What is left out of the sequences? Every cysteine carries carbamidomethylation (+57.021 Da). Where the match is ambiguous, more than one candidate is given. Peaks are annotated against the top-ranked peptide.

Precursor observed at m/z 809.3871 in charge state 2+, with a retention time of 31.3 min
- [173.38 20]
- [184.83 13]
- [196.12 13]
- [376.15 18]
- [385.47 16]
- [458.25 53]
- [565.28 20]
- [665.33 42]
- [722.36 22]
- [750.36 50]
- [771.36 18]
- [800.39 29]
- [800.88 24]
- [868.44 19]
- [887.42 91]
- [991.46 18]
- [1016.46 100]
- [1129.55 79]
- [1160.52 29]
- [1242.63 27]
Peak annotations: 458.25 y3+ +PWR, 750.36 y5+ +YE, 887.42 y6+ +H, 1016.46 y7+ +E, 1129.55 y8+ +L, 565.28 y8++, 1242.63 y9+ +L, 665.33 y10++ +S, 722.36 y11++ +N, 1160.52 b10+, 800.88 precursor-NH3++
Potential peptides:
  SSNSLLEHYEPWR (near certain)
Calculated monoisotopic mass: 1616.7583 Da | Precursor error: +0.8 ppm | Bond coverage: 8 of 12 | Source protein: Methionine--tRNA ligase (metG, A0A0D8FYT4) | Protein's organism: Ferrimicrobium acidiphilum | Stretches of unproven order: Y9-E10, P11-R13

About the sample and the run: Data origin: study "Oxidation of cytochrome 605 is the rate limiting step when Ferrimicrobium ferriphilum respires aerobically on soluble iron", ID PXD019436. Origin (species): Ferrimicrobium acidiphilum DSM 19497. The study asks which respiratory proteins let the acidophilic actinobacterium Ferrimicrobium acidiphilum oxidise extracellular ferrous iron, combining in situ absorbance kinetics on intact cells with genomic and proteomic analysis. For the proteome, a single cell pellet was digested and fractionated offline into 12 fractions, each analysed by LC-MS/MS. Conditions of this sample: strain: DSM 19497; material: cells. The proteins had been digested by trypsin. Run on Orbitrap Fusion, fragmented with HCD.